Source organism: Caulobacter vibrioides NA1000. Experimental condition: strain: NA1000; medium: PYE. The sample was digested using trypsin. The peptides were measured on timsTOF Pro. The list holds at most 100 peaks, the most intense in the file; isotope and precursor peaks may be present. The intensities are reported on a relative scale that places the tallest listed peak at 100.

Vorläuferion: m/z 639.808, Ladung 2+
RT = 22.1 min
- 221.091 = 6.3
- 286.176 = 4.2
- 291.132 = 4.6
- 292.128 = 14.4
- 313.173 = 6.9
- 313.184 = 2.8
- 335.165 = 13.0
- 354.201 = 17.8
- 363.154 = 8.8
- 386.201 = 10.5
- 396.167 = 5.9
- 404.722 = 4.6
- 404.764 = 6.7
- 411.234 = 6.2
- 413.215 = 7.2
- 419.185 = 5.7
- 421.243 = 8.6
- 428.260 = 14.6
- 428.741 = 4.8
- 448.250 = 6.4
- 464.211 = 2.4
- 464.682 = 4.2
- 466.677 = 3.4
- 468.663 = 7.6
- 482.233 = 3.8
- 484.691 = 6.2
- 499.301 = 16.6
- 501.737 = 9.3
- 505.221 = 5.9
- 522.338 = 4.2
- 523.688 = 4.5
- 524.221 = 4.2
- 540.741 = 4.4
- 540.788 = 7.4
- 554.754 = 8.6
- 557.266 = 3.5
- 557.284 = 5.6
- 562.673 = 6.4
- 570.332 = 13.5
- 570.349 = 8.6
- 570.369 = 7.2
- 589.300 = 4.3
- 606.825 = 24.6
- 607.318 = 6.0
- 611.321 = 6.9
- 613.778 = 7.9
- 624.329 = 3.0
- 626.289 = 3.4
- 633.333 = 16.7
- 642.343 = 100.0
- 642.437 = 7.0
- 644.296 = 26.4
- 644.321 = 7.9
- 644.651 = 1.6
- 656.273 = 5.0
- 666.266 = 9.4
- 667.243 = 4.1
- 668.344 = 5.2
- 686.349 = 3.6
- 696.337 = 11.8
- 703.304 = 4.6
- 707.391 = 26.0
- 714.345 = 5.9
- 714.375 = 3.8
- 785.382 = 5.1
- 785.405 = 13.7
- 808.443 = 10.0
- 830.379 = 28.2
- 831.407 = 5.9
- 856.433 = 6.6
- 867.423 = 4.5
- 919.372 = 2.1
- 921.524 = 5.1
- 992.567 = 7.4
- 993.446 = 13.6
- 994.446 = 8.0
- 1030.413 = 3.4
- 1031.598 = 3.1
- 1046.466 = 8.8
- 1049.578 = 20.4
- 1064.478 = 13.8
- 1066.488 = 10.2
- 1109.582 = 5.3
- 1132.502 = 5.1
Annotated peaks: 413.215 is y3+, 557.266 is y5+, 644.296 is y6+, 830.379 is y7+, 993.446 is y8+, 1064.478 is y9+, 286.176 is b3+, 1132.502 is b10+, 482.233 is y4-H2O+, 626.289 is y6-H2O+, 1046.466 is y9-H2O+, 994.446 is y8+ 13C
Candidate sequences:
1. LTAYWSGSHEK (confidence 99%)
Modifications: none
Molecular formula: C58H83N15O18
Monoisotopic mass: 1277.6041 Da
Matched intensity: 16%
Backbone bonds with an ion: 7 of 10
Protein: Cytochrome c1 (CCNA_00507, A0A0H3C704)
Observed mass: 1277.601 Da
Termini: one end was not made by the enzyme
Order not fixed by the main ion series: L1-T2, G7-S8, H9-E10